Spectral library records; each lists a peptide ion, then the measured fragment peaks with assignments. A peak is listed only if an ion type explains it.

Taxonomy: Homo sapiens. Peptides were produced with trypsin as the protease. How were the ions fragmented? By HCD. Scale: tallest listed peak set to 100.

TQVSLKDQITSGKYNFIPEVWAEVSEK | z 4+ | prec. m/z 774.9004
101.071,7 "Imm-Q"; 102.055,7 "Imm-E"; 120.080,43 "Imm-F"; 129.102,21 "y(1)-H2O"; 136.075,13 "Imm-Y";
147.112,7 "y(1)"; 159.091,18 "Imm-W"; 173.128,7 "int SL-CO"; 187.144,8 "int IT-CO"; 199.107,15 "int PE-CO";
201.122,8 "int SL"; 212.102,6 "b(2)-H2O"; 215.138,10 "int IT"; 227.102,41 "int PE"; 230.112,62 "b(2)";
326.170,18 "int PEV"; 329.181,13 "b(3)"; 363.187,11 "y(3)"; 462.254,10 "y(4)"; 587.289,43 "y(10)++";
591.298,13 "y(5)"; 662.333,30 "y(6)"; 712.326,8 "int PEVWAE"; 832.435,14 "b(15)++"; 848.411,43 "y(7)";
894.451,8 "y(23)+++"; 897.462,9 "b(16)-NH3++"; 900.474,9 "b(8)"; 905.968,20 "b(16)++"; 906.468,28 "b(16)++ isotope";
911.457,13 "y(15)-NH3++"; 947.478,24 "y(8)"; 962.506,9 "b(17)++"; 963.011,13 "b(17)++ isotope"; 1013.555,12 "b(9)";
1076.528,12 "y(9)"; 1114.596,7 "b(10)"; 1173.574,100 "y(10)"
Conf.: 99%